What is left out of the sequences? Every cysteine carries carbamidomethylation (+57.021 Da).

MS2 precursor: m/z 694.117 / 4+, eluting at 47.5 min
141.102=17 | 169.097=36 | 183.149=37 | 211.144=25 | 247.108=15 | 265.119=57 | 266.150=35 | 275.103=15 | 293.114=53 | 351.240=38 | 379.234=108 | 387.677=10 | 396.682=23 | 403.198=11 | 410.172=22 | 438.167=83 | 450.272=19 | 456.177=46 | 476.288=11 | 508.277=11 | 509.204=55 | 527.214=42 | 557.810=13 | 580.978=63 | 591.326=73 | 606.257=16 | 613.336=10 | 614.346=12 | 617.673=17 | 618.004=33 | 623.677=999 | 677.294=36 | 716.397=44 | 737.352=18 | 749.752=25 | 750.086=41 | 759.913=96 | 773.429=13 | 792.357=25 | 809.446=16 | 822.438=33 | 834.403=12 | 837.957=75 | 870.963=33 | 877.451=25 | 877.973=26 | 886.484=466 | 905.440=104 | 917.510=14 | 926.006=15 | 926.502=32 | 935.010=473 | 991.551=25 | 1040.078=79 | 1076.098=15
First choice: EYYAPAPLPPGVSGFLPWRTAERAK
Probability: 99%
Not ruled out: none
Modified residues: none | Formula: C131H193N33O34 | Backbone bonds with an ion: 13 of 24 | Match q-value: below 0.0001 | Source protein: Centrosomal protein of 78 kDa (CEP78, Q5JTW2) | Position in protein: 375-399 | Protein's organism: Homo sapiens
Peak identities: 141.102 (internal-AP-CO), 169.097 (internal-AP), 183.149 (internal-PL-CO), 211.144 (internal-PL), 265.119 (a2), 266.150 (internal-PAP), 275.103 (b2-H2O), 293.114 (b2), 379.234 (internal-PAPL), 403.198 (internal-YAPA), 438.167 (b3-H2O), 456.177 (b3), 476.288 (internal-PAPLP), 509.204 (b4-H2O), 527.214 (b4), 557.810 (y9^2), 591.326 (y16^3), 606.257 (b5-H2O), 614.346 (y10^2), 623.677 (y17^3), 677.294 (b6-H2O), 716.397 (y12^2), 749.752 (y21^3), 750.086 (y21^3 M+1), 759.913 (y13^2), 773.429 (y22^3), 792.357 (b7), 809.446 (y14^2), 837.957 (y15^2), 877.451 (a8), 877.973 (y16-NH3^2), 886.484 (y16^2), 905.440 (b8), 926.006 (y17-H2O^2), 926.502 (y17-NH3^2), 935.010 (y17^2), 991.551 (y18^2), 1040.078 (y19^2)

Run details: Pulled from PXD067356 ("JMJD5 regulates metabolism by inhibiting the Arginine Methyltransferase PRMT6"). The study covers Homo sapiens and Mus musculus. Sample details: genotype: JMJD5 wild type. The protease here was trypsin. Spectra were recorded on Orbitrap Fusion Lumos using HCD fragmentation.